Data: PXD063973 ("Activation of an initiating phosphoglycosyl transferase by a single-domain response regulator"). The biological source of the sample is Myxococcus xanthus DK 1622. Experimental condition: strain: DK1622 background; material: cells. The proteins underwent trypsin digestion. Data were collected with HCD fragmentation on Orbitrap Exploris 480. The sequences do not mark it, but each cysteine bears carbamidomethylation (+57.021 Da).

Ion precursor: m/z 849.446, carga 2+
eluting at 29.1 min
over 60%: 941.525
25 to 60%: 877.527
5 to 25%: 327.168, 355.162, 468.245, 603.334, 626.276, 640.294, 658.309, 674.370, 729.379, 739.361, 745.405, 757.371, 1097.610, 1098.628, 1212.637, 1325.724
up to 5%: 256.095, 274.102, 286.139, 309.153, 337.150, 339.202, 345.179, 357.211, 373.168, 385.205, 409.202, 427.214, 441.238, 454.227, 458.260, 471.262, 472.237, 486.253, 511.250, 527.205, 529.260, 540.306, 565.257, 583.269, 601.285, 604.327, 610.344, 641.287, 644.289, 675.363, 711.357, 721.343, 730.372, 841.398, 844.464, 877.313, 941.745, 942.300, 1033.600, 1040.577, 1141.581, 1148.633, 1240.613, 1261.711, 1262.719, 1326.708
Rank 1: EGSVLDGVPVAAPALM[Oxidation]R
Confidence: very high, 99%
Elemental formula: C73H124N20O24S
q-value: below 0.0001
Protein match: Nucleoside triphosphate pyrophosphohydrolase (MXAN_4741, Q1D370)
Precursor neutral mass: 1696.877 Da
Fragment assignments: b3-H2O (256.095), b3 (274.102), internal-LDG (286.139), internal-PVAA (339.202), a4 (345.179), b4-H2O (355.162), internal-GSVL (357.211), b4 (373.168), internal-VLDG (385.205), a5 (458.260), b5-H2O (468.245), y9++ (471.262), b5 (486.253), b6-H2O (583.269), b6 (601.285), y5 (603.334), b7-H2O (640.294), b7 (658.309), y6 (674.370), a8 (729.379), b8-H2O (739.361), y7 (745.405), b8 (757.371), y8 (844.464), y9-CH4SO (877.527), y9 (941.525), y10 (1040.577), y11 (1097.610), y12-CH4SO (1148.633), y12 (1212.637), y13 (1325.724)